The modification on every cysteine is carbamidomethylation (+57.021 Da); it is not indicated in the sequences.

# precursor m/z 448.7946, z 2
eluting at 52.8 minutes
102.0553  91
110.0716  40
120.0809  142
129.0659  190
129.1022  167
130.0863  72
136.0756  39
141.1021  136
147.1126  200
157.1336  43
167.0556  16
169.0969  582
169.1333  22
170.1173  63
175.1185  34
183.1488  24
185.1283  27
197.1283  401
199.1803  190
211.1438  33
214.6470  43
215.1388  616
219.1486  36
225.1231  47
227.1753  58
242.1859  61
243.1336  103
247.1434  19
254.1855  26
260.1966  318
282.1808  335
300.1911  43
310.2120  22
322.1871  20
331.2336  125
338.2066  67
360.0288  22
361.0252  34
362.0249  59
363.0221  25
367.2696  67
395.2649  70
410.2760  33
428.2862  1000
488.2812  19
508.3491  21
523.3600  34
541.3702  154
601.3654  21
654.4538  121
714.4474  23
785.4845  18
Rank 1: EILLPALK [0.99]
Modified residues: none
Molecular formula: C43H77N9O11
Intensity explained: 76%
Bond coverage: 6 of 7
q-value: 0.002
Source protein: DNA topoisomerase 1 (topA, P34185)
Position in protein: 455-462
Taxon: Synechococcus elongatus
Precursor neutral mass: 895.575 Da
Explained peaks: a1 = 102.0553; y1-H2O = 129.1022; y1-NH3 = 130.0863; internal-PA-CO = 141.1021; y1 = 147.1126; internal-AL-CO = 157.1336; internal-PA = 169.0969; internal-LP-CO = 183.1488; internal-AL = 185.1283; internal-IL-CO = 199.1803; internal-LP = 211.1438; y4++ = 214.6470; a2 = 215.1388; b2-H2O = 225.1231; internal-IL = 227.1753; y2-H2O = 242.1859; b2 = 243.1336; y2 = 260.1966; internal-LPA = 282.1808; y3 = 331.2336; b3-H2O = 338.2066; internal-LLPA = 395.2649; y4-H2O = 410.2760; y4 = 428.2862; y5 = 541.3702; y6 = 654.4538

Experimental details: The material is from Synechococcus elongatus PCC 7942 = FACHB-805. Recorded for this sample: strain: PCC 7942; material: isolated thylakoid membranes; genotype: wild type; medium: BG11; treatment: growth light (40 µmol photons m-2 s-1); time: 14 days. enzyme=trypsin. Acquisition instrument: Q Exactive.